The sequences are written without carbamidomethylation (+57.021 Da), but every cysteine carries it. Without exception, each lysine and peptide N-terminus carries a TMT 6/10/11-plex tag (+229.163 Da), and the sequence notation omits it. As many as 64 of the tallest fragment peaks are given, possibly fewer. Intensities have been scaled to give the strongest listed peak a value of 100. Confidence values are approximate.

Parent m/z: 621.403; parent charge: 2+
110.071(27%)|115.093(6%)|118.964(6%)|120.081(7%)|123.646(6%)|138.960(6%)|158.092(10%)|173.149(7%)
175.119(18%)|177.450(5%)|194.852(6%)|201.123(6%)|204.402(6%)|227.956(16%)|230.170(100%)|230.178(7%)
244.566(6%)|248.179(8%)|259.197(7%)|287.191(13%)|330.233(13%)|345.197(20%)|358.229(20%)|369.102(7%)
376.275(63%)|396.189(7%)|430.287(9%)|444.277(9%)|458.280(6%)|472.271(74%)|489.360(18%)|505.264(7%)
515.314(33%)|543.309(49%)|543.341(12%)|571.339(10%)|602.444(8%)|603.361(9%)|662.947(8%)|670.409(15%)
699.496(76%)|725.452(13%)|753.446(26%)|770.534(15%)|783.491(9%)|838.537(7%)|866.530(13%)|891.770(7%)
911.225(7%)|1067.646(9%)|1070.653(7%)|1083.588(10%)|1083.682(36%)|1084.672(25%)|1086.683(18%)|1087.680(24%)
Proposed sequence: GANAPLIK
Estimated probability: 99%
Modified residues: only the fixed ones | Chemical formula: C51[13C]8H102N12[15N]2O14 | Share of listed intensity explained: 57% | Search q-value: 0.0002 | Source protein: Imaginal disk growth factor 6 (Idgf6, Q23997) | Residues: 365-372 | Precursor neutral mass: 1240.791 Da
Fragment ions: whole tag (230.170); a1 (259.197); b1 (287.191); a2 (330.233); b2 (358.229); y1 (376.275); a3 (444.277); b3 (472.271); y2 (489.360); a4 (515.314); b4 (543.309); y3 (602.444); y4 (699.496); a6 (725.452); b6 (753.446); y5 (770.534); a7 (838.537); b7 (866.530)

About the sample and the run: The sample was obtained from Drosophila melanogaster. Enzyme used for proteolysis: trypsin. The instrument was Orbitrap Fusion, and the fragmentation method was HCD.